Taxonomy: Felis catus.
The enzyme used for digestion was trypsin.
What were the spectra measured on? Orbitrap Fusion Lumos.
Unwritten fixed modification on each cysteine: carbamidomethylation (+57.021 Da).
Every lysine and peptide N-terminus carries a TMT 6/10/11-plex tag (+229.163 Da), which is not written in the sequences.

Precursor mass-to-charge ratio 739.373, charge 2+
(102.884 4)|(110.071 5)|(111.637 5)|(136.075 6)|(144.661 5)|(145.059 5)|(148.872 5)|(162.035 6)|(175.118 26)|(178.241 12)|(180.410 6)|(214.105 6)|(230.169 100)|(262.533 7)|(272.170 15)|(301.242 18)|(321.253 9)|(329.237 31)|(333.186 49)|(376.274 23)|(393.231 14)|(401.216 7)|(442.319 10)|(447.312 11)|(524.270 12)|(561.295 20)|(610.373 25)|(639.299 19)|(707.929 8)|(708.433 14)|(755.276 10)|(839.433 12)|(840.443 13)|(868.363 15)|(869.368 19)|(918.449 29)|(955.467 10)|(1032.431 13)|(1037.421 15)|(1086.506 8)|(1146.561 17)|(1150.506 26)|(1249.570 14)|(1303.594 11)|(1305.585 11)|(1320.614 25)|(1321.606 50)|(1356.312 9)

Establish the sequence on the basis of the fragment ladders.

Taking the precursor at m/z 739.373 with its charge of 2+, we get a neutral mass of 1476.731 Da.

y ladder (C-terminus first), start = water + proton (19.018):
y1 376.274: +357.256 = K(+229.16)
y2 447.312: +71.038 = A
y3 610.373: +163.061 = Y
y5 839.433: +229.060 = maybe D + N; order not shown
Beyond the last y ion, up to the whole peptide (MH+): 638.31 = a gap that this step does not resolve

b ladder (N-terminus first), start = proton (1.007):
b1 393.231: +392.224 = Y with the terminal +229.16
b2 524.270: +131.039 = M
b3 639.299: +115.029 = D
b5 868.363: +229.064 = maybe D + N; order not shown
Mass difference, last b ion to MH+ minus H2O: 591.37 = a gap that this step does not resolve

Together the steps give YMD<gap 229.064>YAK, with each open stretch written as its mass.

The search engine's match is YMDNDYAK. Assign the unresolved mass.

229.064 Da is ND, whose residues add up to 229.070.
The whole peptide comes to 1476.732 Da, against 1476.731 measured.

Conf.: high
Peak identities:
230.169 whole tag
610.373 y3
376.274 y1
639.299 b3
868.363 b5
393.231 b1
524.270 b2
839.433 y5
447.312 y2
136.075 imm Y